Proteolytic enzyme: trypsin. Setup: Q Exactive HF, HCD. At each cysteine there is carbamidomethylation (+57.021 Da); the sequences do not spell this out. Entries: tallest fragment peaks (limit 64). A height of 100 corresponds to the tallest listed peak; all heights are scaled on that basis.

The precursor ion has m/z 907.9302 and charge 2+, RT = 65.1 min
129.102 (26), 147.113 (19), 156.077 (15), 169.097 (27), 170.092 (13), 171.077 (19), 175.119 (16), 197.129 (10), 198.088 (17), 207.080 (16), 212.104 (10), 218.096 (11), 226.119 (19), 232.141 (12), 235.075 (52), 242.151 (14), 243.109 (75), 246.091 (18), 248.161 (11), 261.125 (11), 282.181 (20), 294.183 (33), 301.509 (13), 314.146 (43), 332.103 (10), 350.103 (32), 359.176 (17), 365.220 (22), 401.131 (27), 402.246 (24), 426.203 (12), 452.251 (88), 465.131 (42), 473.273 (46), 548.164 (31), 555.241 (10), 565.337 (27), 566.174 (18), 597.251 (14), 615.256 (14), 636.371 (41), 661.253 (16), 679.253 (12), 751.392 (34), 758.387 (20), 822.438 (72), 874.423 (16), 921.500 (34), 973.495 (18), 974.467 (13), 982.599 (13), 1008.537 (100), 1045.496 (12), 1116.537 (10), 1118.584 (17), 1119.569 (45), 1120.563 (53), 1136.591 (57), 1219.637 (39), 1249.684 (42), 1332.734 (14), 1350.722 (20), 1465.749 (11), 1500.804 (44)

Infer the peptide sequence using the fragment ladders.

The 2+ precursor ion, m/z 907.9302, has neutral mass 1813.846 Da.

With water plus a proton (19.018) as the starting point, the y ladder from the C-terminus reads:
y1 147.113: +128.095 = K
y2 294.183: +147.070 = F
y3 365.220: +71.037 = A
y4 452.251: +87.031 = S
y5 565.337: +113.086 = L/I
y6 636.371: +71.034 = A
y7 751.392: +115.021 = D
y8 822.438: +71.046 = A
y9 921.500: +99.062 = V
y10 1008.537: +87.037 = S
y11 1136.591: +128.054 = Q
y12 1249.684: +113.093 = L/I
y13 1350.722: +101.038 = T
y14 1465.749: +115.027 = D
Last y -> MH+ (whole peptide): 349.10 = residues left unassigned

Stepping through the b ions from the N-terminus, beginning from a proton (1.007):
b2 235.075: +234.068 = a gap that fits M(+15.99) + S (order open)
b3 350.103: +115.028 = D
b4 465.131: +115.028 = D
b5 566.174: +101.043 = T
b6 679.253: +113.079 = L/I

Sequence with mass gaps: [gap 234.068]DDTLQSVADALSAFK. Mass does not tell L from I, so L stands for either.

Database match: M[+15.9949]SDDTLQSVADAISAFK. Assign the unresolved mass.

- M[+15.9949]S: calculated 234.067, observed 234.068
Its calculated mass is 1813.840 Da, and the precursor gives 1813.846.

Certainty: 99%
Annotated peaks: 129.102 -> y1-H2O | 147.113 -> y1 | 171.077 -> b2-CH4SO | 207.080 -> a2 | 235.075 -> b2 | 242.151 -> internal LQ | 294.183 -> y2 | 350.103 -> b3 | 365.220 -> y3 | 401.131 -> b4-CH4SO | 452.251 -> y4 | 465.131 -> b4 | 548.164 -> b5-H2O | 565.337 -> y5 | 566.174 -> b5 | 636.371 -> y6 | 661.253 -> b6-H2O | 679.253 -> b6 | 751.392 -> y7 | 822.438 -> y8 | 921.500 -> y9 | 1008.537 -> y10 | 1118.584 -> y11-H2O | 1119.569 -> y11-NH3 | 1120.563 -> y11-NH3 13C | 1136.591 -> y11 | 1249.684 -> y12 | 1332.734 -> y13-H2O | 1350.722 -> y13 | 1465.749 -> y14